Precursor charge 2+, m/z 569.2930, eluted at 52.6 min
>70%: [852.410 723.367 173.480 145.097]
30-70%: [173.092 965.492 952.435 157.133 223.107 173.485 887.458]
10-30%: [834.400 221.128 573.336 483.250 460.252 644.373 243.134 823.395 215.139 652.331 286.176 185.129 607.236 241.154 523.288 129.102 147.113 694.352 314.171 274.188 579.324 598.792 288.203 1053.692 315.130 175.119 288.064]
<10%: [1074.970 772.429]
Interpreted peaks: 147.113 (y1) | 523.288 (y4) | 652.331 (y5) | 723.367 (y6) | 852.410 (y7) | 965.492 (y8) | 483.250 (y8++) | 173.092 (b2) | 286.176 (b3) | 129.102 (y1-H2O) | 834.400 (y7-H2O) | 145.097 (a2) | 157.133 (internal-AI-CO) | 185.129 (internal-AI) | 215.139 (internal-IE-CO) | 243.134 (internal-IE) | 314.171 (internal-AIE) | 315.130 (internal-AEN)
Best hit: TAIEAENYVK
Est. probability: 99%
Modified residues: none | Chemical formula: C50H80N12O18 | Monoisotopic mass: 1136.5714 Da | Bonds covered: 6 of 9 | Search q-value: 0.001 | Protein's organism: Chlamydomonas reinhardtii | Neutral mass: 1136.571 Da | Peptide ends: one end was not made by the enzyme | Residues whose order the peaks leave open: T1-A2, N7-V9

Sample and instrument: Derived from Chlamydomonas reinhardtii. Sample details: material: soluble secretome of mating gametes; extract: SDS-PAGE gel slice, tryptic digest. Peptides were produced with trypsin as the protease. Run on Orbitrap Fusion, fragmented with HCD.